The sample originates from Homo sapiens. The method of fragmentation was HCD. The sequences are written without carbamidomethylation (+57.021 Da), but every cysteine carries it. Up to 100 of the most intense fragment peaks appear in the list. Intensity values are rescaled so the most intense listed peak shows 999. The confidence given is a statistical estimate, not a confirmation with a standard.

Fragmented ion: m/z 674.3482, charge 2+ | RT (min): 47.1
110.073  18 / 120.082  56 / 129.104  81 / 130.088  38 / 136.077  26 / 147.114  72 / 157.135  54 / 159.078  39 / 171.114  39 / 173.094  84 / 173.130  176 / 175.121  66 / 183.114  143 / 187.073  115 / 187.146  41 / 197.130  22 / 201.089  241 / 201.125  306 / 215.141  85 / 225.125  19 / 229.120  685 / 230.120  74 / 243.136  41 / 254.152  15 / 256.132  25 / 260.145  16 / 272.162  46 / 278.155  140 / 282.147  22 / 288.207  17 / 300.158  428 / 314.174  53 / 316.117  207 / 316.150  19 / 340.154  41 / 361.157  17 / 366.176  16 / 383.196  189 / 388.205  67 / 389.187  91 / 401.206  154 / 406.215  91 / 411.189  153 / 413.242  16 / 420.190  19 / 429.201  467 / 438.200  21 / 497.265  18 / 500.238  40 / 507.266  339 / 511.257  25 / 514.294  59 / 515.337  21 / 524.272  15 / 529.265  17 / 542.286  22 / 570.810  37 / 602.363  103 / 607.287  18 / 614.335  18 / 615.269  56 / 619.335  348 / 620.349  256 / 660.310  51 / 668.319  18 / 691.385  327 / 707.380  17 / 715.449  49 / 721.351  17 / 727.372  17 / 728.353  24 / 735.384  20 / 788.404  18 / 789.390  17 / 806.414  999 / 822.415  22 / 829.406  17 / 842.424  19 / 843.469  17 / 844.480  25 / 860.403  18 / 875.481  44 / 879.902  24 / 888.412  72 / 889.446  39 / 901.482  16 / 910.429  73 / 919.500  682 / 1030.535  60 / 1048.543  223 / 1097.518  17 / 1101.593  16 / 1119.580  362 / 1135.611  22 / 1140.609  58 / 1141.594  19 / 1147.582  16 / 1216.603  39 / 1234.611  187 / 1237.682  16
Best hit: LDAEIDALTQMK [near certain]
Molecular formula: C57H98N14O21S; Calculated mass: 1346.6752 Da; Mass error: +5.0 ppm; Share of listed intensity explained: 75%; Source protein: Tektin-2 (TEKT2, Q9UIF3); Taxon: Homo sapiens; Order not fixed by the main ion series: none
Annotation: 129.104 y1-H2O | 130.088 y1-NH3 | 147.114 y1 | 159.078 int DA-CO | 173.094 int AE-CO | 187.073 int DA | 187.146 int LT-CO | 197.130 int LT-H2O | 201.089 int AE | 201.125 a2 | 215.141 int LT | 225.125 int EI-H2O | 229.120 b2 | 243.136 int EI | 260.145 y2-H2O | 272.162 a3 | 278.155 y2 | 282.147 b3-H2O | 300.158 b3 | 314.174 int AEI | 316.117 int DAE | 361.157 int TQM | 388.205 y3-H2O | 389.187 y3-NH3 | 401.206 a4 | 406.215 y3 | 411.189 b4-H2O | 413.242 int IDAL | 429.201 b4 | 507.266 y4 | 514.294 a5 | 524.272 b5-H2O | 542.286 b5 | 620.349 y5 | 691.385 y6 | 728.353 b7 | 788.404 y7-H2O | 789.390 y7-NH3 | 806.414 y7 | 901.482 y8-H2O | 919.500 y8 | 1030.535 y9-H2O | 1048.543 y9 | 1119.580 y10 | 1216.603 y11-H2O | 1234.611 y11